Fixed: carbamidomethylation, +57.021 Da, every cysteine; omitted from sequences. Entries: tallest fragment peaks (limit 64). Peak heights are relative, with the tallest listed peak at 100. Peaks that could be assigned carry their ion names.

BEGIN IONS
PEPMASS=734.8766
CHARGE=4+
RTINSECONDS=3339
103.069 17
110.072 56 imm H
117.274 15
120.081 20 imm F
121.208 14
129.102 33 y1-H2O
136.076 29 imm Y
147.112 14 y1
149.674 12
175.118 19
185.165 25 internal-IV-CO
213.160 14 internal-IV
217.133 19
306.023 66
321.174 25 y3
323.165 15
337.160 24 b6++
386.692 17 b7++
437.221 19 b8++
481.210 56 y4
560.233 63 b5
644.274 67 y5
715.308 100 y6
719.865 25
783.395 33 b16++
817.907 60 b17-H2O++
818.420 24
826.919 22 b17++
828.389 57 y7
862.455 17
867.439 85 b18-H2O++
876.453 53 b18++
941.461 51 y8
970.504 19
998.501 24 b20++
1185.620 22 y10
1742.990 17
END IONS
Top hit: NNHGHIVTVASAAGHVSVPFLLAYCSSK
Estimated confidence: 99%
Modifications: only the fixed ones
Molecular formula: C130H202N38O38S
Precursor mass error: +0.3 ppm
Source protein: Estradiol 17-beta-dehydrogenase 11 (HSD17B11, Q8NBQ5)
Species: Homo sapiens
Observed mass: 2935.477 Da
Order not shown by the fragments: N1-H5, V9-V16, P19-F20

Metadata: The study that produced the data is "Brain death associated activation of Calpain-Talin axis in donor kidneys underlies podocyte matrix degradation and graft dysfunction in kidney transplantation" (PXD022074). Organism(s): Homo sapiens. Proteolytic enzyme: trypsin. The instrument used was Q Exactive HF.